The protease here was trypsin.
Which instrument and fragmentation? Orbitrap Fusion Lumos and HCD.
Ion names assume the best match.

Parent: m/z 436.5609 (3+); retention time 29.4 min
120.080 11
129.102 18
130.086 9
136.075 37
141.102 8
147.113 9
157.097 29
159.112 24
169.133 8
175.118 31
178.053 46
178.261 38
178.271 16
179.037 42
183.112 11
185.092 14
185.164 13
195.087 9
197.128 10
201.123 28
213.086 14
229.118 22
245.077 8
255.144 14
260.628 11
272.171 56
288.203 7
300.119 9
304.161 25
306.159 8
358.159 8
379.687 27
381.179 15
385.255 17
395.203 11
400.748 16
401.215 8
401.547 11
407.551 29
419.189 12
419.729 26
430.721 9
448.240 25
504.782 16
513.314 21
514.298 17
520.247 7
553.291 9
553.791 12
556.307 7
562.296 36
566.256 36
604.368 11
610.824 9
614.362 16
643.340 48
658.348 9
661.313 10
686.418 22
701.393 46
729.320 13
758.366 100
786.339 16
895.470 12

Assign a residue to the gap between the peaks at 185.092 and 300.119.
The distance between the peaks is 115.027, which fits the residue mass of aspartate (D), 115.027.

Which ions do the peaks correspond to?
* 175.118 = y1 +R
* 272.171 = y2 +P
* 385.255 = y3 +I
* 513.314 = y4 +Q
* 614.362 = y5 +T
* 701.393 = y6 +S
* 419.729 = y7(2+) +H
* 895.470 = y8 +G
* 448.240 = y8(2+)
* 504.782 = y9(2+) +L
* 562.296 = y10(2+) +D
* 610.824 = y11(2+) +P
* 407.551 = y11(3+)
* 185.092 = b2 +SP
* 300.119 = b3 +D
* 255.144 = y2-NH3
* 553.291 = y10-H2O(2+)
* 157.097 = a2
* 395.203 = int LGHS
* 520.247 = int PDLGH
* 553.791 = y10-H2O(2+) M+1

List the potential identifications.
SPDLGHSTQIPR
Est. probability: 99%
Further peaks fit a co-eluting peptide: SGYFDER, charge 2, m/z 437.19; its peaks: y2 304.161, y3 419.189, y4 566.256, y5 729.320, y6 786.339